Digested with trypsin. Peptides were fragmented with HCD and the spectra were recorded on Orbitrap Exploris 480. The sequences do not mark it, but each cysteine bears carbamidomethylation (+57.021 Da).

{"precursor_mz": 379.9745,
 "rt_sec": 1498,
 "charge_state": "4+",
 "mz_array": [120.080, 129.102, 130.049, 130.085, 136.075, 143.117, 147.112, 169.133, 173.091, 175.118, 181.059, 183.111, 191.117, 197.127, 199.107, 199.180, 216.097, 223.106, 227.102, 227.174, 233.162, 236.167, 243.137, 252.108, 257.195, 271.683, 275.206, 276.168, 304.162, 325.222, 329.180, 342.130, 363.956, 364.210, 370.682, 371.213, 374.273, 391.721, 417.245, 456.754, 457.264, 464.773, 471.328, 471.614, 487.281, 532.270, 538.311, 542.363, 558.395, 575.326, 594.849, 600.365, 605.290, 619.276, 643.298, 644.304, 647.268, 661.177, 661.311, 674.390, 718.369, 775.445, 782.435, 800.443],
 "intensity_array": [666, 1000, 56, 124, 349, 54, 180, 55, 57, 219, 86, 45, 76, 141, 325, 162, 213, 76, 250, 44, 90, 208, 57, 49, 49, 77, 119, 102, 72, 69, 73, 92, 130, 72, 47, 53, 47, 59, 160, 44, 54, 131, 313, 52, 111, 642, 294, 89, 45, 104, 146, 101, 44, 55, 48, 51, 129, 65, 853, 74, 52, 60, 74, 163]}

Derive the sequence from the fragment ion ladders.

Precursor m/z 379.9745, charge 4+, neutral mass 1515.869 Da.

y ions: C-terminus first, starting mass water plus a proton (19.018):
y1 147.112: +128.094 = K
y2 275.206: +128.094 = K
y3 374.273: +99.067 = V
y4 471.328: +97.055 = P
y5 542.363: +71.035 = A
y7 800.443: +258.080 = a mass that would fit E + E
Going from the last y ion to the whole peptide (MH+): 716.43 = a gap, left open

b series | from N-terminus | start H+ (1.007):
b2 216.097: +215.090 = a gap that may be N + T, or Q + S (this step gives no order)
b3 329.180: +113.083 = L/I

Across the two ladders, b 329.180 to the complement of y 800.443: 388.26 = a gap, left open

From these steps alone: {215.090}L{388.26}{258.080}APVKK. L stands for leucine or isoleucine, which have the same mass.

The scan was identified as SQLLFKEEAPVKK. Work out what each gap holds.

215.090 Da is SQ, whose residues add up to 215.091.
388.26 Da is LFK, whose residues add up to 388.247.
258.080 Da is EE, whose residues add up to 258.085.
The whole peptide comes to 1515.866 Da, against 1515.869 measured.

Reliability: 99%
Annotated peaks: y1-H2O at 129.102; immonium F at 120.080; y4 at 471.328; y9++ at 538.311; b2 at 216.097; y4++ at 236.167; y1 at 147.112; y7 at 800.443; y10++ at 594.849; y8++ at 464.773; y1-NH3 at 130.085; y2 at 275.206; y5 at 542.363; y5++ at 271.683; y7-H2O at 782.435; b3 at 329.180; internal PVK at 325.222; y7-H2O++ at 391.721; y2-H2O at 257.195; y3 at 374.273